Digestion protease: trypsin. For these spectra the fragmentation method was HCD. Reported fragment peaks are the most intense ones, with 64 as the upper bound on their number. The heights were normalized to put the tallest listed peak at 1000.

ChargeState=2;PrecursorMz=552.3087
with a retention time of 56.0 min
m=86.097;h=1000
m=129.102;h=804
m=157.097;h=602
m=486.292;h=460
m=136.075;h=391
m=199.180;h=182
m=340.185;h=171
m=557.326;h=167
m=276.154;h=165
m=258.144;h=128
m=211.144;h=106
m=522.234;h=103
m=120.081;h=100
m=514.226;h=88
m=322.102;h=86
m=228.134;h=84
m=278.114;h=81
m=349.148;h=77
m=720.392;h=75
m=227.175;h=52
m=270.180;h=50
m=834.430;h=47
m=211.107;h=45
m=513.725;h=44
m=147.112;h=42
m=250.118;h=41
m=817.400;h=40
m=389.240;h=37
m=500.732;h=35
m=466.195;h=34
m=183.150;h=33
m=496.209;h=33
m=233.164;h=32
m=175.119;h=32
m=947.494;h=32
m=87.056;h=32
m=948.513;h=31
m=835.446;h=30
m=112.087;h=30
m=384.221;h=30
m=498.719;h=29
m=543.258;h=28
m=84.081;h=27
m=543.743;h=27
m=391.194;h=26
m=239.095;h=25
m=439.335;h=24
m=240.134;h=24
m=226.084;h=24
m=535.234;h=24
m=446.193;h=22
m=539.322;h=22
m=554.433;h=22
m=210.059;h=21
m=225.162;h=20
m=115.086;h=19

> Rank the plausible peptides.
[Carbamyl]-LLNYAPLEK (prob. 0.99)

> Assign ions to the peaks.
147.112 = y1 +K; 276.154 = y2 +E; 389.240 = y3 +L; 486.292 = y4 +P; 557.326 = y5 +A; 720.392 = y6 +Y; 834.430 = y7 +N; 157.097 = b1 +[Carbamyl]-L; 270.180 = b2 +L; 384.221 = b3 +N; 258.144 = y2-H2O; 539.322 = y5-H2O; 817.400 = y7-NH3; 129.102 = a1; 183.150 = int PL-CO; 211.144 = int PL; 228.134 = int LN; 250.118 = int NY-CO; 278.114 = int NY; 340.185 = int PLE; 349.148 = int NYA; 391.194 = int LNY; 84.081 = imm. K-NH3; 86.097 = imm. L/I; 87.056 = imm. N; 136.075 = imm. Y

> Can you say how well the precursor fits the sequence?
With a calculated m/z of 552.3084, the error comes to +0.5 ppm.